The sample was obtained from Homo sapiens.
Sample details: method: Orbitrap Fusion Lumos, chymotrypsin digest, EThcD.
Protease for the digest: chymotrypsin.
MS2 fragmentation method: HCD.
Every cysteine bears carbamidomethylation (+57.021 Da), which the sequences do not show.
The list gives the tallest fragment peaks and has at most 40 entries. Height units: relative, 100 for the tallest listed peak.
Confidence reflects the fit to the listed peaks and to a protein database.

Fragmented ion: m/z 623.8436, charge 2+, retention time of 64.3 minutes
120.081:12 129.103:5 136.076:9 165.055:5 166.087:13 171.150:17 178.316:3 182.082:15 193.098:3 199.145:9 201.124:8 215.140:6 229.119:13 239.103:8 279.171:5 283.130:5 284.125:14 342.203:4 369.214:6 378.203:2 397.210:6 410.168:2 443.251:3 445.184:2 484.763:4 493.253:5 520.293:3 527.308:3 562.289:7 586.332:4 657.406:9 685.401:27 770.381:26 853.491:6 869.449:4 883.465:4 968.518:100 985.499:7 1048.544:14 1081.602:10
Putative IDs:
1. VVSGRSVPADIF, 99%
Modified residues: none
Molecular formula: C56H91N15O17
Calculated monoisotopic mass: 1245.6717 Da
Error: +0.7 ppm
Cleavages seen: 6 of 11
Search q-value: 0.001
Protein: Fibulin-5 (FBLN5, Q9UBX5)
Location: 355-366
Precursor neutral mass: 1245.673 Da
Termini: one end was not made by the enzyme
Stretches of unproven order: S3-S6, P8-A9
Assignments: 120.081 imm. F; 166.087 y1; 171.150 a2; 199.145 b2; 201.124 internal DI-CO; 229.119 internal DI; 279.171 y2; 284.125 internal PAD; 397.210 internal PADI; 484.763 b10++; 562.289 y5; 586.332 b6; 657.406 a7; 685.401 b7; 853.491 b9; 968.518 b10; 1048.544 y10; 1081.602 b11